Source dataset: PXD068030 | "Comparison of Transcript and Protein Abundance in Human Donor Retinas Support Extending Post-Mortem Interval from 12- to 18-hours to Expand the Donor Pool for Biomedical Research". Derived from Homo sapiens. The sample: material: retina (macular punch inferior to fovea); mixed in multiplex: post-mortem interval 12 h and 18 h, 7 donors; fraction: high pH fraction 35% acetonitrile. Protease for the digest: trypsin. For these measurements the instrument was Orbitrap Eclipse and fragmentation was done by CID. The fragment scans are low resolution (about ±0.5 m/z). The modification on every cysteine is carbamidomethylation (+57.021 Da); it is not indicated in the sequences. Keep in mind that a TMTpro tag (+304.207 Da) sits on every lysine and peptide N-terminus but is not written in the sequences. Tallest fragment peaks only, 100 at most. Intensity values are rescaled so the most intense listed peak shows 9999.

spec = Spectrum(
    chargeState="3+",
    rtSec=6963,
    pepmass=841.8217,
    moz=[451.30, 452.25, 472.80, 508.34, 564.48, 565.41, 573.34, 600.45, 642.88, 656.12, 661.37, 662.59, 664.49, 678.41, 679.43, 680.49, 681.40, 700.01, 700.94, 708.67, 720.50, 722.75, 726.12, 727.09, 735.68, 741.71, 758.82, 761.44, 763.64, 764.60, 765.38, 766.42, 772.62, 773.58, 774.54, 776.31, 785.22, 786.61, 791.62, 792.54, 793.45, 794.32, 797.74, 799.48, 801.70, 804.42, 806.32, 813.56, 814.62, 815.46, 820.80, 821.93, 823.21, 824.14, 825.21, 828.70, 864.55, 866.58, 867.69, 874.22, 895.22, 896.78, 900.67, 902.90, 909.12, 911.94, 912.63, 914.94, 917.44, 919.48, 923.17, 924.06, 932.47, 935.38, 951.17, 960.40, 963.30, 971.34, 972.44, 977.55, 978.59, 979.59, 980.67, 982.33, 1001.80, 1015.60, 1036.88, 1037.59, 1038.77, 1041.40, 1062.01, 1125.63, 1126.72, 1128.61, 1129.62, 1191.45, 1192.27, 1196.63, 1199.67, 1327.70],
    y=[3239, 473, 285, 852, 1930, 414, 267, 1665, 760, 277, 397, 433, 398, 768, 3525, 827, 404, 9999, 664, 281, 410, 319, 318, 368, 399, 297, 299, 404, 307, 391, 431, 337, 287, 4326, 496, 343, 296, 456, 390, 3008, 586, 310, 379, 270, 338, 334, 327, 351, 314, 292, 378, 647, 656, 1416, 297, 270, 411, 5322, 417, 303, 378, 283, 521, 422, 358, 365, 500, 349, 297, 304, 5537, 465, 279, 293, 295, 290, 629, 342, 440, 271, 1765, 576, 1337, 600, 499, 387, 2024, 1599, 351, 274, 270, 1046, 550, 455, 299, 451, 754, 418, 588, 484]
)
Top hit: ATPLQEALAQAFWIDIK
Probability correct: 0.99
Mods: only the fixed ones
Formula: C106[13C]14H189N23[15N]4O31
Monoisotopic mass: 2522.4394 Da
Error: +1.5 ppm
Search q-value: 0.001
Species: Homo sapiens
Measured neutral mass: 2522.443 Da
Cleavage: one end was not made by the enzyme
Order not shown by the fragments: A1-A7
Peak assignments:
451.30,y1
452.25,y1 iso1
508.34,b7(2+)
564.48,y2
565.41,y2 iso1
600.45,b9(2+)
661.37,y3-H2O
679.43,y3
680.49,y3 iso1
700.01,b11(2+)
773.58,b12(2+)
792.54,y4
793.45,y4 iso1
866.58,b13(2+)
923.17,b14(2+)
978.59,y5
979.59,y5 iso1
980.67,b15(2+)
1015.60,b7
1036.88,b16(2+)
1125.63,y6
1126.72,y6 iso1
1128.61,b8
1129.62,b8 iso1
1196.63,y7
1199.67,b9
1327.70,b10